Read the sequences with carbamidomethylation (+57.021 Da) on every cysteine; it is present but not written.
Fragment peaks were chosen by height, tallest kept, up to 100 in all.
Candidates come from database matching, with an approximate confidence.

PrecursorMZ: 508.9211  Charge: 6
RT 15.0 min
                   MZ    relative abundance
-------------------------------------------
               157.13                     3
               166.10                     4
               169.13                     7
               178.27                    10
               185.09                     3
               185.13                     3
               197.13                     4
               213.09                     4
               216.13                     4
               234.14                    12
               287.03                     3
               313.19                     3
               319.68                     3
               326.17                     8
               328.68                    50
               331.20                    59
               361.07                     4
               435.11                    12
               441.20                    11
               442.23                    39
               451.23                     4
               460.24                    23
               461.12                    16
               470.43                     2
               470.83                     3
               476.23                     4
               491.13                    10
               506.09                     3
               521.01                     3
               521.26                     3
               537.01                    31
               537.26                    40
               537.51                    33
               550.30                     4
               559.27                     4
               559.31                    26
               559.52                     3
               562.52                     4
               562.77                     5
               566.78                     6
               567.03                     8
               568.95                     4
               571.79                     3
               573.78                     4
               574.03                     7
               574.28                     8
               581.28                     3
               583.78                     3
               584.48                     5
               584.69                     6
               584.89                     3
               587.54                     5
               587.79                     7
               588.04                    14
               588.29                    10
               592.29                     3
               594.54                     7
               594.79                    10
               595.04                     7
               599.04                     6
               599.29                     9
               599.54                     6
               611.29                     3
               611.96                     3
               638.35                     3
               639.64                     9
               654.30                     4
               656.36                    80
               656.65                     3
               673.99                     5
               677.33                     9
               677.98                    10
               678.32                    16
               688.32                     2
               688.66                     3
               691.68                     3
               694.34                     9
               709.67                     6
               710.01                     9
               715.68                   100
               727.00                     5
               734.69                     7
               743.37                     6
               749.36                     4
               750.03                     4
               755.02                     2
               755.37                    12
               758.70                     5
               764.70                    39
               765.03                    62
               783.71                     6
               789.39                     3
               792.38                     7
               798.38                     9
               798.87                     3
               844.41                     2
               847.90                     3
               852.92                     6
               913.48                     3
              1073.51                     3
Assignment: LAEHVTYVHM(ox)HNKQPDLDFTPVEPSK - 0.99
Modified residues: oxidation on M10; Elemental formula: C136H206N36O42S; Monoisotopic mass: 3047.4811 Da; Mass error: +0.6 ppm; Matched intensity: 56%; Bond coverage: 15 of 25; Protein: DNA replication licensing factor MCM7 (MCM7, P38132); Protein positions: 612-637
What each peak is: 157.13 -> a2; 166.10 -> y3²⁺; 169.13 -> int(PV-CO); 185.09 -> int(PS); 185.13 -> b2; 197.13 -> int(PV); 213.09 -> int(PD); 216.13 -> y2-H2O; 234.14 -> y2; 313.19 -> y3-H2O; 319.68 -> y6-H2O²⁺; 326.17 -> int(PDL); 328.68 -> y6²⁺; 331.20 -> y3; 441.20 -> int(PDLD); 442.23 -> y4-H2O; 451.23 -> b4; 460.24 -> y4; 506.09 -> precursor-NH3⁶⁺; 550.30 -> b5; 559.31 -> y5; 568.95 -> b14³⁺; 599.29 -> b10²⁺; 638.35 -> y6-H2O; 639.64 -> b16³⁺; 656.36 -> y6; 677.33 -> b17³⁺; 715.68 -> b18³⁺; 764.70 -> b19³⁺; 765.03 -> b19³⁺ 13C; 798.38 -> b20³⁺; 852.92 -> b14²⁺; 913.48 -> b8

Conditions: Material from Saccharomyces cerevisiae was analysed. Conditions of this sample: run type: fraction series; material: purified MCM2-7 double hexamer-Sld3/Sld7 protein complex; treatment: BS3 crosslinking; dose: 5 mM BS3; extract: tryptic peptides, size exclusion enriched crosslinked peptides; fraction: SEC fraction 6. Proteolysis was carried out with trypsin. For these measurements the instrument was Orbitrap Fusion Lumos.